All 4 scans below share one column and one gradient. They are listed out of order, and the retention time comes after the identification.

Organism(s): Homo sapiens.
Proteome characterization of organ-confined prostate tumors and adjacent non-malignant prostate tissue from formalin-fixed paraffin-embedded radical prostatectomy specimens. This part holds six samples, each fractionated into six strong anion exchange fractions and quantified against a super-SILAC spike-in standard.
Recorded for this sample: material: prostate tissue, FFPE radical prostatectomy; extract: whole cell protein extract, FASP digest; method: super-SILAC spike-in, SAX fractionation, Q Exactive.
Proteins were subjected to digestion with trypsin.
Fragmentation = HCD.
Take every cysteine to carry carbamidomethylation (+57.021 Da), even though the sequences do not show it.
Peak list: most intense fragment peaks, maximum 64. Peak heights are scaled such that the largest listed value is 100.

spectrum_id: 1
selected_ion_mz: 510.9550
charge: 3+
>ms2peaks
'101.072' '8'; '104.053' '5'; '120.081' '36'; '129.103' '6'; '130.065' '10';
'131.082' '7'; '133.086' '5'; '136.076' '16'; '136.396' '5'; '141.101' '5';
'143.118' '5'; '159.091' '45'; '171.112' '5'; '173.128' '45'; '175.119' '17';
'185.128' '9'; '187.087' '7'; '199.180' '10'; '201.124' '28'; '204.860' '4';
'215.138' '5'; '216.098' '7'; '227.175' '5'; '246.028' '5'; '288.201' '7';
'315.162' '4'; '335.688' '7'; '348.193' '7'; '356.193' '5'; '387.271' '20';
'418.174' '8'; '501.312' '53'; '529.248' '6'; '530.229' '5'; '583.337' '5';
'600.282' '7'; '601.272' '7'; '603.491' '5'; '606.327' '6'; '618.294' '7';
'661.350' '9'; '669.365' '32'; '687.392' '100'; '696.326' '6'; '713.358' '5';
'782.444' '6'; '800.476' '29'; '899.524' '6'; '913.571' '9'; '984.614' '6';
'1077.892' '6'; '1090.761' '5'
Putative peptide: TVNTMALLWNVLR (confidence 99%)
Interpreted peaks:
ion	m/z
Imm-M	104.053
Imm-W	159.091
a2	173.128
y1	175.119
int(AL)	185.128
int(LL-CO)	199.180
b2	201.124
int(NT)	216.098
int(LL)	227.175
y2	288.201
b3	315.162
y5-NH3^2	335.688
y3	387.271
int(NTMA)	418.174
y4	501.312
b5-H2O	529.248
b5-NH3	530.229
b6-H2O	600.282
b6-NH3	601.272
b6	618.294
y5	687.392
b7-H2O	713.358
y6	800.476
y7	913.571
y8	984.614
RT (min): 196.5

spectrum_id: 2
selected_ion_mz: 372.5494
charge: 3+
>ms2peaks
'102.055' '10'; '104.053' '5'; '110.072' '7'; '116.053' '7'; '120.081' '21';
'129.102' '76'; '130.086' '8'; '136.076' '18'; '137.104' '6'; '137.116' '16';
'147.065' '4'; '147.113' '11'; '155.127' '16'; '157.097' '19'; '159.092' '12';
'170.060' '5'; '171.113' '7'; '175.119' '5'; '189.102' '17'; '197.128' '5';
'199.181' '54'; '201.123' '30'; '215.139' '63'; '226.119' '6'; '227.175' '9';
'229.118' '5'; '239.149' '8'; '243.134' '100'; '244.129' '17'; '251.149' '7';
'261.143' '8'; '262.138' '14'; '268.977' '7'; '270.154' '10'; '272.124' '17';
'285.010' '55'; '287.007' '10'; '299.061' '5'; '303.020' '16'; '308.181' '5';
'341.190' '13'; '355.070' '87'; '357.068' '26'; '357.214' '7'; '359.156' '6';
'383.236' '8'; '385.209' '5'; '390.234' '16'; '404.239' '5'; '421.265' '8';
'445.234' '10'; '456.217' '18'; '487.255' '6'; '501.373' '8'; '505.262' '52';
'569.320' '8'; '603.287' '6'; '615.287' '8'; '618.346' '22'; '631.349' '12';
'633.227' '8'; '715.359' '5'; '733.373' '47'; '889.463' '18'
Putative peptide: IIGVDIN[+0.9840]KDK (confidence 99%)
Interpreted peaks:
ion	m/z
y1-H2O	129.102
y1-NH3	130.086
y1	147.113
a2	199.181
b2	227.175
y2-H2O	244.129
y2	262.138
int(GVD)	272.124
int(IN[+0.9840]K)	357.214
int(N[+0.9840]KD)	359.156
int(IGVD)	385.209
y3	390.234
y8^2	445.234
y4-H2O	487.255
y4	505.262
y5	618.346
y6-H2O	715.359
y6	733.373
y8	889.463
RT (min): 72.7

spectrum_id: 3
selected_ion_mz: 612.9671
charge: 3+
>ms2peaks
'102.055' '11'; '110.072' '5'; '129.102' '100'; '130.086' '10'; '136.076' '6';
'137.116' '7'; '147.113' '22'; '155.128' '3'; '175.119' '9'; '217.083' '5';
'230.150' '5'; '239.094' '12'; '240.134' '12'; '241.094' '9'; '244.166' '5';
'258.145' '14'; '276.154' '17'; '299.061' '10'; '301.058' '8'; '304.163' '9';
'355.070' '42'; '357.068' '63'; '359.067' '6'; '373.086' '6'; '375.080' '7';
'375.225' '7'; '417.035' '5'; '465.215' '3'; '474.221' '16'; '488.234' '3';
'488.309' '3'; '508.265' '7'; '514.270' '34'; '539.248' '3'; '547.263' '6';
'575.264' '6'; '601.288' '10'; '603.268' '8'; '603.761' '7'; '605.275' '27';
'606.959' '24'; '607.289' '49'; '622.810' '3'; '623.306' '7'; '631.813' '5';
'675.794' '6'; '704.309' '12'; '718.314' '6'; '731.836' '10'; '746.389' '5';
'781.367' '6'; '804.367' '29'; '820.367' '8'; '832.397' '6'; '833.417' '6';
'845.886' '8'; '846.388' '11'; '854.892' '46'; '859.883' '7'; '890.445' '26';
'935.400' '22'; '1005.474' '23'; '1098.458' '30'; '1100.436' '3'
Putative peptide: KTSEEEKN[+0.9840]GSEELVEK (confidence 99%)
Interpreted peaks:
ion	m/z
Imm-E	102.055
y1-H2O	129.102
y1-NH3	130.086
y1	147.113
int(SE)	217.083
b2	230.150
y2-H2O	258.145
y2	276.154
y3	375.225
b8-H2O^2	465.215
b8^2	474.221
y4	488.309
b5	575.264
p-H2O^3	606.959
p-NH3^3	607.289
y11-H2O^2	622.810
y11^2	631.813
b6	704.309
b13^2	731.836
y6	746.389
b14^2	781.367
y14^2	804.367
b7	832.397
y7	833.417
b15^2	845.886
y15-NH3^2	846.388
y15^2	854.892
y8	890.445
y9	1005.474
RT (min): 27.0

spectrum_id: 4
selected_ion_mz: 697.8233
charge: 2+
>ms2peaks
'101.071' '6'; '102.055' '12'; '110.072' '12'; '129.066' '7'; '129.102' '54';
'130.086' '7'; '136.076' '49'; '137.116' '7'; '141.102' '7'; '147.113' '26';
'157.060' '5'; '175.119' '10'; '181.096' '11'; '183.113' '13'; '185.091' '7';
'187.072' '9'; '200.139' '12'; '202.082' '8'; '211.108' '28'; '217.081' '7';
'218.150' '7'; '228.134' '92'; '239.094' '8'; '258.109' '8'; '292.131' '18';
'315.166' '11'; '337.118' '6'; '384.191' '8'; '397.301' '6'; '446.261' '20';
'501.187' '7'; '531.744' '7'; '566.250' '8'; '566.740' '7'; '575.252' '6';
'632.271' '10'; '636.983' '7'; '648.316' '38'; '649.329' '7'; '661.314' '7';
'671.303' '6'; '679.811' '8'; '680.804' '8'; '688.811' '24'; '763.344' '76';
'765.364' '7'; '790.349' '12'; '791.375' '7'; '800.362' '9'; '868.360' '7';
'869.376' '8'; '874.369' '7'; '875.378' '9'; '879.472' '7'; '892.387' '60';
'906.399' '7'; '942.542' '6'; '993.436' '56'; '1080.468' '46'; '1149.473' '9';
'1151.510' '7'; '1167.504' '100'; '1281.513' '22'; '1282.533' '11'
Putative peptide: INSSTEN[+0.9840]SDEGLK (confidence 99%)
Interpreted peaks:
ion	m/z
Imm-E	102.055
y1-H2O	129.102
y1-NH3	130.086
y1	147.113
int(EG)	187.072
a2	200.139
int(NS)	202.082
b2-NH3	211.108
b2	228.134
b3	315.166
b4-H2O	384.191
y4	446.261
y11-H2O^2	575.252
y12-H2O^2	632.271
y6	648.316
p-H2O^2	688.811
y7	763.344
y8-H2O	874.369
y8	892.387
y9	993.436
y10	1080.468
y11	1167.504
RT (min): 34.3